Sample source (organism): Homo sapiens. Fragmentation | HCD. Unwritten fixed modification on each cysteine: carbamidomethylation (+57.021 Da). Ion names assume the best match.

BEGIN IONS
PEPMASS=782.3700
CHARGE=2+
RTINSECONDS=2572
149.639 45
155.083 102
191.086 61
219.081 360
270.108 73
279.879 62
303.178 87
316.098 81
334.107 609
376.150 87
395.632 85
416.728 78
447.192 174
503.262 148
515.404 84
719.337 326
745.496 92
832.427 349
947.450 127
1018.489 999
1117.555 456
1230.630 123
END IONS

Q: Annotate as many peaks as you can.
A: 155.083 [b2-CH4SO]; 191.086 [a2]; 219.081 [b2]; 270.108 [b3-CH4SO]; 303.178 [y2]; 316.098 [b3-H2O]; 334.107 [b3]; 447.192 [b4]; 503.262 [y4]; 719.337 [y6]; 832.427 [y7]; 947.450 [y8]; 1018.489 [y9]; 1117.555 [y10]; 1230.630 [y11]

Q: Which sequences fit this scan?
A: M[Oxidation]ADLVADISEAEQR (confidence 99%)

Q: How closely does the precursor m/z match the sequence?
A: Error +0.5 ppm vs. calculated m/z 782.3696.